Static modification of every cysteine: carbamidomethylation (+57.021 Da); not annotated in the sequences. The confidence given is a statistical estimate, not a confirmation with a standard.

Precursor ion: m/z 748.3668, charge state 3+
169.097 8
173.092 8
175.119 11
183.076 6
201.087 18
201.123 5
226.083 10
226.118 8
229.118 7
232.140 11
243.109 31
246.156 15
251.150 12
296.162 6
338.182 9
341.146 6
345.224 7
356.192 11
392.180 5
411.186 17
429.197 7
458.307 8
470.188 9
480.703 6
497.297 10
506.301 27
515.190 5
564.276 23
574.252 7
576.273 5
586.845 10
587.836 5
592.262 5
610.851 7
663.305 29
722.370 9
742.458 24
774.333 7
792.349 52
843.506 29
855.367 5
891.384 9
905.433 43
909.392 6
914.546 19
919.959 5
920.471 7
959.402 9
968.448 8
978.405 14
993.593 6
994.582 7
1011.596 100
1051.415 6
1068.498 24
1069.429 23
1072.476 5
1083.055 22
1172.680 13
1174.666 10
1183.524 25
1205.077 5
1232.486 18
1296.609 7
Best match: IHPCEQGSCYPATGNLLIGR 0.90
Monoisotopic mass: 2242.0623 Da
Explained intensity: 39%
Bonds covered: 11 of 19
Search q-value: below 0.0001
Protein's organism: Nasonia vitripennis
Precursor neutral mass: 2242.079 Da
Residues the ladder does not order: I1-H2, P3-S8, G14-L16
Assignments:
| m/z | ion |
|---|---|
| 175.12 | y1+ |
| 232.14 | y2+ |
| 251.15 | b2+ |
| 345.22 | y3+ |
| 458.31 | y4+ |
| 497.30 | y10-H2O++ |
| 506.30 | y10++ |
| 515.19 | internal-PCEQ |
| 587.84 | y11++ |
| 742.46 | y7+ |
| 843.51 | y8+ |
| 891.38 | b8-H2O+ |
| 909.39 | b8+ |
| 914.55 | y9+ |
| 993.59 | y10-H2O+ |
| 994.58 | y10-NH3+ |
| 1011.60 | y10+ |
| 1051.42 | b9-H2O+ |
| 1069.43 | b9+ |
| 1174.67 | y11+ |
| 1232.49 | b10+ |

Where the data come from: Source species: Nasonia vitripennis. The enzyme used for digestion was trypsin. Note that the instrument was Q Exactive HF.